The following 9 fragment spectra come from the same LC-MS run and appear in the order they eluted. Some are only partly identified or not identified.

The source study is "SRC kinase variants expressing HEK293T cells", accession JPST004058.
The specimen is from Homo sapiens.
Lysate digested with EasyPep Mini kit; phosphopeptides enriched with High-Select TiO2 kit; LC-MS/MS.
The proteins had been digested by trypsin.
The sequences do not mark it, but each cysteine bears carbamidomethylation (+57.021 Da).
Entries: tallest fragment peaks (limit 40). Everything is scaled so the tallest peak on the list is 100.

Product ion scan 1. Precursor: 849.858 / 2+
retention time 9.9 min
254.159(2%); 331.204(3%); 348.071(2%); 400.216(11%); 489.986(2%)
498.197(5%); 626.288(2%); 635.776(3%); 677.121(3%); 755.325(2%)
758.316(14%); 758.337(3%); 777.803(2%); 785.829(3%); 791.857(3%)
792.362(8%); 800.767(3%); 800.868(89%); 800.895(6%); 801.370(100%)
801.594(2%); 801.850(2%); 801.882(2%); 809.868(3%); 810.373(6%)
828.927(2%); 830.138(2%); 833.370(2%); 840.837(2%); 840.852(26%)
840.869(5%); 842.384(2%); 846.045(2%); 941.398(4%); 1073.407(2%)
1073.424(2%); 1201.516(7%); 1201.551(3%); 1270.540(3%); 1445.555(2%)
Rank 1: RPMEEDGEEKS[Phospho]PSK
Match confidence: very likely, 85%
Bond coverage: 5 of 13 | Protein match: Interleukin enhancer-binding factor 3 (ILF3, Q12906) | Residues whose order the peaks leave open: R1-P2, M3-D6, G7-E8, S11-K14
Labelled peaks: 254.16 [b2]; 400.22 [y4-H3PO4]; 498.20 [y4]; 626.29 [y5]; 635.78 [b11-H3PO4++]; 755.33 [y6]; 758.32 [b6]; 800.87 [prec-H3PO4++]; 801.37 [prec-H3PO4++ isotope]; 840.85 [prec-H2O++]; 941.40 [y8]; 1073.42 [b9]; 1201.52 [b10]; 1270.54 [b11-H3PO4]; 1445.56 [y12]

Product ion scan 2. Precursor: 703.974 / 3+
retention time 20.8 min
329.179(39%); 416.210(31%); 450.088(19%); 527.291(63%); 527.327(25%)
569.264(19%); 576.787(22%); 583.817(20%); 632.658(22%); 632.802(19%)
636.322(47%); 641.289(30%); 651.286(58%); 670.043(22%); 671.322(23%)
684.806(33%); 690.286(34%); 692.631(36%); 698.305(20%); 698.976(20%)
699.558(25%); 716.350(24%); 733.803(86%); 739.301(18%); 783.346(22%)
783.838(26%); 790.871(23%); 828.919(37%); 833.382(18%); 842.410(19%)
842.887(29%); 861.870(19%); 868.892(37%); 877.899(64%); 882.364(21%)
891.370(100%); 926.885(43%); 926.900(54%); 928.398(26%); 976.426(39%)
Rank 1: ASVASEVSTTS[Phospho]STS[Phospho]KPPTGR
Match confidence: long shot, 10%
Runners-up: ASVASEVST[Phospho]TSSTS[Phospho]KPPTGR, long shot, 10%; ASVASEVSTTSS[Phospho]TS[Phospho]KPPTGR, long shot, 10%; ASVASEVSTT[Phospho]SSTS[Phospho]KPPTGR, long shot, 5%
Localization is not certain.
Labelled peaks, assuming the first: 329.18 [b4]; 416.21 [b5]; 527.29 [y5]; 641.29 [y12-H3PO4++]; 651.29 [y18+++]; 671.32 [prec-H3PO4+++]; 684.81 [y13-H3PO4++]; 690.29 [y12++]; 698.31 [prec-NH3+++]; 733.80 [y13++]; 783.35 [y14++]; 877.90 [y17-H3PO4++]; 882.36 [y16-H2O++]; 891.37 [y16++]; 926.89 [y17++]; 976.43 [y18++]

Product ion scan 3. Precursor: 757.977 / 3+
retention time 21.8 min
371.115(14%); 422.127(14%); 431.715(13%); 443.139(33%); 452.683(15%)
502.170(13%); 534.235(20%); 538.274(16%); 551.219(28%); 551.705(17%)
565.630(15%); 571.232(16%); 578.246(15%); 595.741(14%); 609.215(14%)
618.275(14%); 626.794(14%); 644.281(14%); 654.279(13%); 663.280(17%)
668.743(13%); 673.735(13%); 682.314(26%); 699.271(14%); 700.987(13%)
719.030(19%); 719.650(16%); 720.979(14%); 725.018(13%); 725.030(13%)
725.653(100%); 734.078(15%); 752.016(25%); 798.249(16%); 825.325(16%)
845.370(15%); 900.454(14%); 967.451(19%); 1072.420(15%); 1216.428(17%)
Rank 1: ESKDKPEIEDVGS[Phospho]DEEEEK
Match confidence: toss-up, 50%
Runners-up: ES[Phospho]KDKPEIEDVGSDEEEEK, long shot, 10%
Localization is not certain.
Labelled peaks, assuming the first: 452.68 [y8-H3PO4++]; 534.24 [y4]; 663.28 [y5]; 1216.43 [y10]

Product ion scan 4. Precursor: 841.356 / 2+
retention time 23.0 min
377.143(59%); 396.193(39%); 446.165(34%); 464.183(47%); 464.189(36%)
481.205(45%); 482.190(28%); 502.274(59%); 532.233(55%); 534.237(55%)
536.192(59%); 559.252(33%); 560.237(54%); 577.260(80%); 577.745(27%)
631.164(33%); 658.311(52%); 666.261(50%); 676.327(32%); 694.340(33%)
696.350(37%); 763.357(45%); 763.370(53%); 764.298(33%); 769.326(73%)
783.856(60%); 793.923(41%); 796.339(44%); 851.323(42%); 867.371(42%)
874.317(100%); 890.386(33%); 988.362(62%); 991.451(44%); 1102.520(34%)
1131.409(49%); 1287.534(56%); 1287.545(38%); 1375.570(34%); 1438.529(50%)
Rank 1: GSYSSIVNSSS[Phospho]SSDPK
Match confidence: long shot, 25%
Runners-up: GSYSSIVNSSSSS[Phospho]DPK, long shot, 20%; GSYSSIVNSSSS[Phospho]SDPK, long shot, 20%; GSYSSIVNSS[Phospho]SSSDPK, long shot, 15%
Localization is not certain.
Protein match: Transmembrane protein 131 (TMEM131, Q92545)
Labelled peaks, assuming the first: 377.14 [b4-H2O]; 464.18 [b5-H2O]; 482.19 [b5]; 577.26 [b6-H2O]; 676.33 [b7-H2O]; 694.34 [b7]; 769.33 [y14++]; 874.32 [y8]; 890.39 [y9-H3PO4]; 988.36 [y9]; 1287.55 [y12]; 1438.53 [b14]

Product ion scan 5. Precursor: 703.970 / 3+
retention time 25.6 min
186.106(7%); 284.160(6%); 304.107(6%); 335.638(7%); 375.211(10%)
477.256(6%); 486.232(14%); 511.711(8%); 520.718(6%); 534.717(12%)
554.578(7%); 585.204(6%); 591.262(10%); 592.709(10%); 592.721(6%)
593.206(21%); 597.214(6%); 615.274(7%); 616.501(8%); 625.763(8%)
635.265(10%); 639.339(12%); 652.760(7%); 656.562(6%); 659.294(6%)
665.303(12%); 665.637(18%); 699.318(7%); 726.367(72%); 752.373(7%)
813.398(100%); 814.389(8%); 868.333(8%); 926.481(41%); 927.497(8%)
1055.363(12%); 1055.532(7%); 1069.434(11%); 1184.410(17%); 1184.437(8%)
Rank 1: KDNQESS[Phospho]DAELSSSEYIK
Match confidence: toss-up, 55%
Runners-up: KDNQES[Phospho]SDAELSSSEYIK, long shot, 35%
Localization is not certain.
Protein match: Chromosome alignment-maintaining phosphoprotein 1 (CHAMP1, Q96JM3)
Labelled peaks, assuming the first: 486.23 [b4]; 592.71 [b10++]; 615.27 [b5]; 639.34 [y5]; 699.32 [y13-H3PO4++]; 726.37 [y6]; 813.40 [y7]; 926.48 [y8]; 1055.36 [b9]; 1055.53 [y9]; 1184.41 [b10]

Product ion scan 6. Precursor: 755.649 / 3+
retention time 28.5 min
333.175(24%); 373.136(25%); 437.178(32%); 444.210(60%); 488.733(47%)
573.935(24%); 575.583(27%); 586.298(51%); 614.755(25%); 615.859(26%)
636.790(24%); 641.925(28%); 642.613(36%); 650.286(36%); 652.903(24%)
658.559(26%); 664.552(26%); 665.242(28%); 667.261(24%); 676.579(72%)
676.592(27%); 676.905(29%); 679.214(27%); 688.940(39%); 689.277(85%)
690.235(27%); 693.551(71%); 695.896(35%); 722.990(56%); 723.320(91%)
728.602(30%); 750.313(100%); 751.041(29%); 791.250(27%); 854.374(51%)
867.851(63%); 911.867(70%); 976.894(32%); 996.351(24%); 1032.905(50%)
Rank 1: SLGGESS[Phospho]GGTT[Phospho]PVGSFHTEAAR
Match confidence: long shot, 20%
Runners-up: SLGGESS[Phospho]GGT[Phospho]TPVGSFHTEAAR, long shot, 10%; SLGGESSGGT[Phospho]T[Phospho]PVGSFHTEAAR, long shot, 10%
Localization is not certain.
Labelled peaks, assuming the first: 444.21 [b5]; 586.30 [y11++]; 688.94 [y20+++]; 689.28 [y20+++ isotope]; 722.99 [prec-H3PO4+++]; 723.32 [prec-H3PO4+++ isotope]; 867.85 [y16++]; 996.35 [b11-H3PO4]; 1032.91 [y20++]

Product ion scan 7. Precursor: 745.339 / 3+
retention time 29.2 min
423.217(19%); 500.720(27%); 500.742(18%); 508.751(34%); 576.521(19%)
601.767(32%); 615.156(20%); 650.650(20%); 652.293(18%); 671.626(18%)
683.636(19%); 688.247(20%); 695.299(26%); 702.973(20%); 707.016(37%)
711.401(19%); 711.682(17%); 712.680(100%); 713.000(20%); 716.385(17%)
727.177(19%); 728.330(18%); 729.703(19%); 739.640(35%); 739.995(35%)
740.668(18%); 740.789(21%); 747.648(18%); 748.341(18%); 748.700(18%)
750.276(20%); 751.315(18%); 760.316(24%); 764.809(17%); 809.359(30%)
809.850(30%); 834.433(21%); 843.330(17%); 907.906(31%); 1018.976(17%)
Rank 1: VSITSEVESTSNS[Phospho]PSSSSLQK
Match confidence: long shot, 30%
Runners-up: VSITSEVESTSNSPS[Phospho]SSSLQK, long shot, 15%; VSITSEVESTSNSPSSSS[Phospho]LQK, long shot, 15%; VSITSEVESTSNSPSSS[Phospho]SLQK, long shot, 15%
Localization is not certain.
Labelled peaks, assuming the first: 500.72 [y9++]; 508.75 [y10-H3PO4++]; 695.30 [y13++]; 712.68 [prec-H3PO4+++]; 716.39 [b7]; 751.32 [y14-NH3++]; 809.36 [y15++]; 1018.98 [y20-H3PO4++]

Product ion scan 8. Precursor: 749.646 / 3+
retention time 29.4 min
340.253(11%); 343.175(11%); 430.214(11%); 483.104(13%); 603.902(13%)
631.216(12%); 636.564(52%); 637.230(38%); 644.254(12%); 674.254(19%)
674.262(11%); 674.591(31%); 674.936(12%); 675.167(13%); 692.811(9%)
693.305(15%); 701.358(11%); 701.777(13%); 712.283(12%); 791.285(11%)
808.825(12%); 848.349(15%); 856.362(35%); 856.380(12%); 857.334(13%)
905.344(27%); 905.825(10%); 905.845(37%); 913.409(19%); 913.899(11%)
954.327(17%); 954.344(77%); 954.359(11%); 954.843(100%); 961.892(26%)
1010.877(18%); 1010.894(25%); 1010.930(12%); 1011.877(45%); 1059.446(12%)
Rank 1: IILPDDS[Phospho]S[Phospho]EEENNVNDKR
Match confidence: toss-up, 60%
Labelled peaks: 340.25 [b3]; 430.21 [y7++]; 636.56 [y15+++]; 674.25 [y16+++]; 674.59 [y16+++ isotope]; 905.34 [y15-H3PO4++]; 905.83 [y14++]; 905.85 [y15-H3PO4++ isotope]; 954.34 [y15++]; 954.84 [y15++ isotope]; 961.89 [y16-H3PO4++]; 1010.88 [y16++]

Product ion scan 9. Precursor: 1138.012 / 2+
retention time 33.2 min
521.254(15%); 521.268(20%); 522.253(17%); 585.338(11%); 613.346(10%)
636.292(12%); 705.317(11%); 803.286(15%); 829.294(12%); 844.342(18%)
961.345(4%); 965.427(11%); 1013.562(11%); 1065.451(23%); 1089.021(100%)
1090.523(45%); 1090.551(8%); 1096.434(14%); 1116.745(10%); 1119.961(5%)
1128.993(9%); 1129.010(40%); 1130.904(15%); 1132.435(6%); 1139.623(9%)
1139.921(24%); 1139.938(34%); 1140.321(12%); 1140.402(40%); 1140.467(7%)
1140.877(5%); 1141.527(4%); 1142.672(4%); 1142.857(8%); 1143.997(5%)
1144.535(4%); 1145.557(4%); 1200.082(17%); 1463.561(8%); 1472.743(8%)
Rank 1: RASQGLLSSIENSES[Phospho]DSSEAK
Match confidence: likely, 70%
Runners-up: RASQGLLSSIENSESDS[Phospho]SEAK, long shot, 10%; RASQGLLSSIENSESDSS[Phospho]EAK, long shot, 5%
Localization is not certain.
Protein match: Telomere-associated protein RIF1 (RIF1, Q5UIP0)
Labelled peaks, assuming the first: 521.25 [y5]; 613.35 [b6]; 636.29 [y6]; 705.32 [y7-H3PO4]; 803.29 [y7]; 1013.56 [b10]; 1089.02 [prec-H3PO4++]; 1129.01 [prec-H2O++]; 1472.74 [b14]